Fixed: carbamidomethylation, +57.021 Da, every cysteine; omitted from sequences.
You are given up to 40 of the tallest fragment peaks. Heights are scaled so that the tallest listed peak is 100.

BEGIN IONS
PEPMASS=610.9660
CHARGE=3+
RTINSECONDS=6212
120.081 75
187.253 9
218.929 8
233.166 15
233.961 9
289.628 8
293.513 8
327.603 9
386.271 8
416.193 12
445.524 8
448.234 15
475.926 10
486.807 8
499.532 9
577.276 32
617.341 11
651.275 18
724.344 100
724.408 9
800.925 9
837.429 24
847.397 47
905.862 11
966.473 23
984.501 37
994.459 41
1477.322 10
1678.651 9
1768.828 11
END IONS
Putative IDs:
- DDYRTPVFIFERLC, confident, 99%
Molecular formula: C83H123N21O24S
Monoisotopic mass: 1829.8771 Da
Precursor mass error: -0.5 ppm
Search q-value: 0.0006
Measured neutral mass: 1829.876 Da
Peak labels: 448.234 -> y3 +RLC, 577.276 -> y4 +E, 724.344 -> y5 +F, 837.429 -> y6 +I, 984.501 -> y7 +F, 800.925 -> y12^2+, 651.275 -> b5, 847.397 -> b7 +PV, 994.459 -> b8 +F, 966.473 -> a8, 120.081 -> immonium F

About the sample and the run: Proteins were digested with Asp-N. The instrument in this experiment was Orbitrap Exploris 480; ions were fragmented by HCD.